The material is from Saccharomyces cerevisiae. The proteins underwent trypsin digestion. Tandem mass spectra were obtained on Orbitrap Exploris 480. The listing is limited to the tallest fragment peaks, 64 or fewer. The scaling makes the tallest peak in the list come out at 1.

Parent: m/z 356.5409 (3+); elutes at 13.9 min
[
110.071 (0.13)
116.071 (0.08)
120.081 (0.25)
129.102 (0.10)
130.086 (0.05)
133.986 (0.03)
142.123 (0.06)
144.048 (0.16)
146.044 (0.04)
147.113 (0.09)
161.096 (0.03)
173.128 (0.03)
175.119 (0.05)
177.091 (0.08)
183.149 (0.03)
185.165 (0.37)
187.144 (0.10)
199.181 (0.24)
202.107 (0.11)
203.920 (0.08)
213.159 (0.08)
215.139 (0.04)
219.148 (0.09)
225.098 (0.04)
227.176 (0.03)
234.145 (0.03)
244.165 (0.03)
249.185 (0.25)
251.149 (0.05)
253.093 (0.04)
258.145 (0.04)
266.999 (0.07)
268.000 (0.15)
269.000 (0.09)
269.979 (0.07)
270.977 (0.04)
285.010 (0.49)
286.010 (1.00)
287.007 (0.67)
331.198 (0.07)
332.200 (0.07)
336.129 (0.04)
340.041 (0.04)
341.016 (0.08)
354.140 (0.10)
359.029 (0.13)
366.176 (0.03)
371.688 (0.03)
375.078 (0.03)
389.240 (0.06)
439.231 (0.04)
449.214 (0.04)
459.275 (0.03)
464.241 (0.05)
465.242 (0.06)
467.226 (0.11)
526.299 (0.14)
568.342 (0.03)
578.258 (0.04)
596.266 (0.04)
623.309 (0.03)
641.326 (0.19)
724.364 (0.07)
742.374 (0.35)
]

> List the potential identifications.
VLITDHIEK
Reliability: almost certain, 99%
Other contenders: -

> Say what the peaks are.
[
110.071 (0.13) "imm(H)"
116.071 (0.08) "?"
120.081 (0.25) "?"
129.102 (0.10) "y1-H2O"
130.086 (0.05) "y1-NH3"
133.986 (0.03) "?"
142.123 (0.06) "?"
144.048 (0.16) "?"
146.044 (0.04) "?"
147.113 (0.09) "y1"
161.096 (0.03) "?"
173.128 (0.03) "?"
175.119 (0.05) "?"
177.091 (0.08) "?"
183.149 (0.03) "?"
185.165 (0.37) "a2"
187.144 (0.10) "?"
199.181 (0.24) "?"
202.107 (0.11) "?"
203.920 (0.08) "?"
213.159 (0.08) "b2"
215.139 (0.04) "?"
219.148 (0.09) "?"
225.098 (0.04) "?"
227.176 (0.03) "?"
234.145 (0.03) "?"
244.165 (0.03) "?"
249.185 (0.25) "?"
251.149 (0.05) "?"
253.093 (0.04) "?"
258.145 (0.04) "y2-H2O"
266.999 (0.07) "?"
268.000 (0.15) "?"
269.000 (0.09) "?"
269.979 (0.07) "?"
270.977 (0.04) "?"
285.010 (0.49) "?"
286.010 (1.00) "?"
287.007 (0.67) "?"
331.198 (0.07) "?"
332.200 (0.07) "?"
336.129 (0.04) "internal TDH-H2O"
340.041 (0.04) "?"
341.016 (0.08) "?"
354.140 (0.10) "internal TDH"
359.029 (0.13) "?"
366.176 (0.03) "internal DHI"
371.688 (0.03) "y6²⁺"
375.078 (0.03) "?"
389.240 (0.06) "y3"
439.231 (0.04) "?"
449.214 (0.04) "?"
459.275 (0.03) "?"
464.241 (0.05) "?"
465.242 (0.06) "?"
467.226 (0.11) "internal ITDH"
526.299 (0.14) "y4"
568.342 (0.03) "?"
578.258 (0.04) "?"
596.266 (0.04) "?"
623.309 (0.03) "y5-H2O"
641.326 (0.19) "y5"
724.364 (0.07) "y6-H2O"
742.374 (0.35) "y6"
]

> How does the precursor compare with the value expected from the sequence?
The deviation from the calculated m/z of 356.5414 is -1.3 ppm.

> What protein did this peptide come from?
Cell division control protein 53 (CDC53, Q12018), residues 286 to 294.

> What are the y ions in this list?
y1, y3, y4, y5 and y6.

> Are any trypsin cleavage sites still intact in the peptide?
No site was missed.